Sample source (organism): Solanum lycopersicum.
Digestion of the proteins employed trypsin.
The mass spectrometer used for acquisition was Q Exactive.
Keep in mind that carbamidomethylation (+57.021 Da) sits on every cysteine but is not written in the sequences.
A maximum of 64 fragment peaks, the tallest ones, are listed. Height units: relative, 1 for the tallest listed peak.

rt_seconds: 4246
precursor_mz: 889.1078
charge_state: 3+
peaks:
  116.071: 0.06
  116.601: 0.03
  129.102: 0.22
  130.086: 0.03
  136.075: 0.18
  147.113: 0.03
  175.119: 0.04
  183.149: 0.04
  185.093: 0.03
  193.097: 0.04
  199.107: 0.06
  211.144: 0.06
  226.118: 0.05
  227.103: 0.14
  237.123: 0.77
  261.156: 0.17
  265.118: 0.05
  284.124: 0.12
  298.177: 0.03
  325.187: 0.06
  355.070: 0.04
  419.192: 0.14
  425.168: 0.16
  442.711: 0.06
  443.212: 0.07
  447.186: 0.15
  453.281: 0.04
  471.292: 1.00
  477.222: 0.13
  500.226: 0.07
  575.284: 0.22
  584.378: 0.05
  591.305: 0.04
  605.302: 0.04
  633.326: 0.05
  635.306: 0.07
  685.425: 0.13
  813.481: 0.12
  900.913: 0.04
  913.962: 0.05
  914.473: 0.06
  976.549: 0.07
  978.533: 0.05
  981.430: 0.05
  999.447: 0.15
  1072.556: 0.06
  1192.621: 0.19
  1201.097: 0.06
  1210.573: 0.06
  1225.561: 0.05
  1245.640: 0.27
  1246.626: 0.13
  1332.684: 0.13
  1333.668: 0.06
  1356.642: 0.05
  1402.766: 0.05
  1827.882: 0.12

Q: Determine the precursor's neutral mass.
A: 2664.302 Da, found by subtracting 1.00728 from the m/z and multiplying the difference by 3.

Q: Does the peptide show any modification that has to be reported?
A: No, none.

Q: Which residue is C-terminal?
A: The residue is lysine (K).

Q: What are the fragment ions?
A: 129.102 y1-18, 130.086 y1-17, 136.075 immonium Y, 147.113 y1, 183.149 PI-28 internal, 199.107 PE-28 internal, 211.144 PI internal, 227.103 PE internal, 237.123 a2, 261.156 y2, 265.118 b2, 284.124 PEG internal, 298.177 PIS internal, 325.187 PLN internal, 425.168 PPDD internal, 447.186 YPEG internal, 453.281 y4-18, 471.292 y4, 575.284 PEGYK internal, 584.378 y5, 635.306 PPDDPI internal, 685.425 y6, 813.481 y7, 913.962 y16^2, 976.549 y8, 1192.621 y10, 1201.097 y21^2, 1402.766 y12

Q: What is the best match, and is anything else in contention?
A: {"TYPEGYKPPDDPISEYQTIPLNK": "high, 99%"}

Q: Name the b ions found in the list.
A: b2.